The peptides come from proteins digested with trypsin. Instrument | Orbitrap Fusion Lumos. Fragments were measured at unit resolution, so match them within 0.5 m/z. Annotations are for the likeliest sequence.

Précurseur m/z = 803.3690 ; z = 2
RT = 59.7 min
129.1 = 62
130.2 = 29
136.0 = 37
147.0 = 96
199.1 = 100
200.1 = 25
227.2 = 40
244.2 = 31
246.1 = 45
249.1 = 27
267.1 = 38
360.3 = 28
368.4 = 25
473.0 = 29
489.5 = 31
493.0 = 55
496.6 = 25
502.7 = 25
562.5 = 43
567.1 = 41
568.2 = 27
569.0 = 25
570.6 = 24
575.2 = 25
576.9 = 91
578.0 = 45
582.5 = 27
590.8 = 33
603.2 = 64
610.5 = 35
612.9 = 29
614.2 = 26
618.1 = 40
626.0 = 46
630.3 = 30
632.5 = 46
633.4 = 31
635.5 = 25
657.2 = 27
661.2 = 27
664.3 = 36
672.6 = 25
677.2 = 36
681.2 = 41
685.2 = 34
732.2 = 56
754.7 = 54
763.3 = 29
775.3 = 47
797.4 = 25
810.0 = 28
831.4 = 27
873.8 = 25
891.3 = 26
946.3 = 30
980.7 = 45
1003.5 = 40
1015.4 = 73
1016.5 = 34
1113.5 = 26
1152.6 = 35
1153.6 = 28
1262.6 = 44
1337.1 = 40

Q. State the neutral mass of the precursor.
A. Mass (neutral) 1604.723 Da, computed as (m/z − 1.00728) × 2.

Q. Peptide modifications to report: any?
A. Yes, namely phosphorylation on S5.

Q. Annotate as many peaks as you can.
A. 147.0 y1 +K | 246.1 y2 +V | 360.3 y3 +N | 603.2 y5 +NE | 732.2 y6 +E | 831.4 y7 +V | 946.3 y8 +D | 1113.5 y9 +S[+79.9663] | 626.0 y10²⁺ +H | 227.2 b2 +II | 493.0 b4 +EH | 775.3 b6 +S[+79.9663]D | 1003.5 b8 +VE | 129.1 y1-H2O | 1015.4 y9-H3PO4 | 1152.6 y10-H3PO4 | 576.9 y10-H3PO4²⁺ | 677.2 b6-H3PO4 | 1262.6 b11-H3PO4 | 199.1 a2 | 754.7 p-H3PO4²⁺ | 1016.5 y9-H3PO4 iso1 | 1153.6 y10-H3PO4 iso1

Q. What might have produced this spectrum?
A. IIEHS[+79.9663]DVENENVK (99%)

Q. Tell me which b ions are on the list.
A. b2, b4, b6 and b8.